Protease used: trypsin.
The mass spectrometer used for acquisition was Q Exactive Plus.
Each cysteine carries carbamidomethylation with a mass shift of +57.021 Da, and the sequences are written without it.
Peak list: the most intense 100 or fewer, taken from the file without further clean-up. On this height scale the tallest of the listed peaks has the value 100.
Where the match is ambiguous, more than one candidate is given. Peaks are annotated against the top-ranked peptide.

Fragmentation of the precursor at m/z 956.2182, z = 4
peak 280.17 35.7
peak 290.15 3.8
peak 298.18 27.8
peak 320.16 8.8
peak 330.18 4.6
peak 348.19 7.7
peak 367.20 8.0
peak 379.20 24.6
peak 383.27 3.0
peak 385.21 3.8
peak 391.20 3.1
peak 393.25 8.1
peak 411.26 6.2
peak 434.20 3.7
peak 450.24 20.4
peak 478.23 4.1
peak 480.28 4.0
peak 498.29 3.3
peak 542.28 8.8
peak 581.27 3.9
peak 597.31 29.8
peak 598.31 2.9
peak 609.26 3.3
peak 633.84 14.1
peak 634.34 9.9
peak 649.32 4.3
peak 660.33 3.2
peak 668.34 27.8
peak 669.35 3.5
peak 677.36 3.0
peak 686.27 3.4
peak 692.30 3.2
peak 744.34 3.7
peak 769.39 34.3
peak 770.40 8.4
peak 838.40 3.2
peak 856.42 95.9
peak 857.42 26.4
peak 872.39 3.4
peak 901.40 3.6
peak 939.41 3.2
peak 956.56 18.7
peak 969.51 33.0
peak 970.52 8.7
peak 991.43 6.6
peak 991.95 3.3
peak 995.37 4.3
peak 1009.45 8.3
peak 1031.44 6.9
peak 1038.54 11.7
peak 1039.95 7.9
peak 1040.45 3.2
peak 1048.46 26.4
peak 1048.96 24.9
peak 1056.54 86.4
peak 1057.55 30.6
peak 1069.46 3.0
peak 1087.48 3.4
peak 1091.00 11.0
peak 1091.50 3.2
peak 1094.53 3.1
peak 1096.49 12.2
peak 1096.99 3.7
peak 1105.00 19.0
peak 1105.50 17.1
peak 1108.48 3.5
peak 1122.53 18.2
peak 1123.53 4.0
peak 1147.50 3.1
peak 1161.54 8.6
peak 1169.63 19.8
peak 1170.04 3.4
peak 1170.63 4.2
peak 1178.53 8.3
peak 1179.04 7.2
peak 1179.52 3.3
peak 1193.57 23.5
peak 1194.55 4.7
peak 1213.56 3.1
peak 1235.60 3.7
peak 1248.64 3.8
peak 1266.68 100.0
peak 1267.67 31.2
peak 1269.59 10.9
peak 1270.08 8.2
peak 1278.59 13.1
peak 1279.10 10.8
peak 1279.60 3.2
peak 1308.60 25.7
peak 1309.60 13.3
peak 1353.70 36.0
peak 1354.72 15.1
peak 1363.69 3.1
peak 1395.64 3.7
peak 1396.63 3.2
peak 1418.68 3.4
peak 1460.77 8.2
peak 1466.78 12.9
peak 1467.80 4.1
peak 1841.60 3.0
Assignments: 379.20: y3 +MTK, 450.24: y4 +A, 597.31: y5 +F, 668.34: y6 +A, 769.39: y7 +T, 856.42: y8 +S, 969.51: y9 +I, 1056.54: y10 +S, 1169.63: y11 +L, 1266.68: y12 +P, 633.84: y12(2+), 1353.70: y13 +S, 677.36: y13(2+), 1466.78: y14 +L, 320.16: b3 +FAT, 434.20: b4 +N, 581.27: b5 +F, 744.34: b6 +Y, 872.39: b7 +Q, 1009.45: b8 +H, 1122.53: b9 +L, 1193.57: b10 +A, 1308.60: b11 +D, 1395.64: b12 +S, 991.43: b17(2+), 1048.46: b18(2+) +N, 1105.00: b19(2+) +I, 1178.53: b20(2+) +F, 1278.59: b22(2+) +LS, 290.15: y5-18(2+), 838.40: y8-18, 1038.54: y10-18, 1248.64: y23-18(2+), 1039.95: b18-17(2+), 1096.49: b19-17(2+), 1170.04: b20-17(2+), 1269.59: b22-18(2+), 1418.68: b25-17(2+), 280.17: internal-LSP-18, 298.18: internal-LSP, 330.18: internal-SKN, 348.19: internal-FLS, 385.21: internal-SPLS, 391.20: internal-TAFA, 498.29: internal-PLSIS, 542.28: internal-YQHL, 598.31: y5 iso1, 634.34: y12(2+) iso1, 669.35: y6 iso1, 770.40: y7 iso1, 857.42: y8 iso1, 970.52: y9 iso1, 1040.45: b18-17(2+) iso1, 1048.96: b18(2+) iso1, 1057.55: y10 iso1, 1096.99: b19-17(2+) iso1, 1105.50: b19(2+) iso1, 1123.53: b9 iso1, 1170.63: y11 iso1, 1267.67: y12 iso1, 1279.10: b22(2+) iso1, 1279.60: b22(2+) iso2, 1309.60: b11 iso1, 1354.72: y13 iso1
Shortlist:
  FATNFYQHLADSKNDNDNIFLSPLSISTAFAMTK 99%
Elemental formula: C172H257N43O54S
Precursor error: +0.8 ppm
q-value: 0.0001
Order not shown by the fragments: F1-T3, K13-D17, M32-K34